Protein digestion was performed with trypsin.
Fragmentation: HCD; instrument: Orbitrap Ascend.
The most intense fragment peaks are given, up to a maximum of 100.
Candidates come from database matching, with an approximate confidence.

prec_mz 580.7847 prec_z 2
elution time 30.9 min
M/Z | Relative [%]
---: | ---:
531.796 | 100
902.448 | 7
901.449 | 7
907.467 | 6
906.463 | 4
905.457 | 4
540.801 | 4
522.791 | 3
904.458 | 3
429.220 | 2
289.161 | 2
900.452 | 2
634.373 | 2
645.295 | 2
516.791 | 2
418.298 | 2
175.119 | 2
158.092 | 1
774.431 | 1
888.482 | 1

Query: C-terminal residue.
Arginine, symbol R.

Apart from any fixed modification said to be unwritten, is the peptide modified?
Yes. Modification entry: a TMTpro tag on the N-terminus and phosphorylation on S5.

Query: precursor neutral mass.
With 1.00728 as the proton mass, (m/z − 1.00728) × 2 = 1159.555 Da.

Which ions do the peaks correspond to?
175.119 -> y1, 289.161 -> y3, 418.298 -> b1, 634.373 -> b3, 158.092 -> y1-NH3, 429.220 -> y5-H3PO4, 645.295 -> y7-H3PO4, 774.431 -> b5-H3PO4, 888.482 -> b7-H3PO4, 531.796 -> p-H3PO4^2

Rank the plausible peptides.
#1 (+304.21)-LSEAS(+79.97)GGR [near certain]

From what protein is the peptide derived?
Zinc finger CCCH domain-containing protein 15 (ZC3H15, Q8WU90), residues 367 to 374.

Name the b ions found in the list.
b1 and b3.

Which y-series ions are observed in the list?
y1 and y3.

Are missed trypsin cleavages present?
There are none.